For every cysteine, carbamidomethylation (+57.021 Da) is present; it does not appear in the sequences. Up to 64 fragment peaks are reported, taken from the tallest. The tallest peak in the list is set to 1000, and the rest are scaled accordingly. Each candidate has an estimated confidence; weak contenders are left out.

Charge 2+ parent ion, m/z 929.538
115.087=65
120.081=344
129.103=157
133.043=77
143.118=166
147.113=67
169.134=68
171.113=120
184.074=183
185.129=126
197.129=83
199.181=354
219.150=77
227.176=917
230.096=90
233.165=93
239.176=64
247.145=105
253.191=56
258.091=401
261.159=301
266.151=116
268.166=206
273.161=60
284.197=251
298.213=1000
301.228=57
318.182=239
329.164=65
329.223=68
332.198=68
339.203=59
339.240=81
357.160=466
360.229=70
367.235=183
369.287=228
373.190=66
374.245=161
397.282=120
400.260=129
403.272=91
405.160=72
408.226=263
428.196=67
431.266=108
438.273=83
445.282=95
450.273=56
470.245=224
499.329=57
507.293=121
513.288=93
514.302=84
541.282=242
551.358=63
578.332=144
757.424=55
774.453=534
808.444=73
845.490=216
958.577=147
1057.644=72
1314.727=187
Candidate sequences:
- LLAVFPCVLAPVAVFNK: very strong, 99%
Modified residues: only the fixed ones
Theoretical neutral mass: 1857.0586 Da
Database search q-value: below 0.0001
Residues the ladder does not order: P6-C7, P11-V12
Interpreted peaks: 120.081: F immonium, 129.103: y1-H2O, 133.043: C(cam) immonium, 143.118: internal AV-CO, 147.113: y1, 169.134: internal PV-CO, 171.113: internal AV, 185.129: internal LA, 197.129: internal PV, 199.181: a2, 219.150: internal VF-CO, 227.176: b2, 230.096: internal PC-CO, 247.145: internal VF, 258.091: internal PC, 261.159: y2, 268.166: internal APV, 284.197: internal LAV, 298.213: b3, 318.182: internal AVF, 339.203: internal APVA, 357.160: internal PCV, 367.235: internal PVAV, 369.287: a4, 373.190: internal CVL, 397.282: b4, 405.160: internal FPC, 408.226: y3, 431.266: internal LAVF, 470.245: internal PCVL, 507.293: y4, 514.302: internal PVAVF, 541.282: internal PCVLA, 578.332: y5, 757.424: y7-NH3, 774.453: y7, 845.490: y8, 958.577: y9, 1057.644: y10, 1314.727: y12

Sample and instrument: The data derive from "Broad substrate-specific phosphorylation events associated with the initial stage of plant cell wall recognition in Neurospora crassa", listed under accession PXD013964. Sample from Neurospora crassa. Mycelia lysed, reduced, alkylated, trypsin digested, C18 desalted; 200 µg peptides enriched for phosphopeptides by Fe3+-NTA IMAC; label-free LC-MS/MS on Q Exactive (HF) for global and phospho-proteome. Sample conditions: strain: FGSC 2489; genotype: wild type; medium: Vogel's salts, pre-grown on 2% sucrose; treatment: D-xylose; dose: 2 mM; time: 2 minute. Enzyme: trypsin.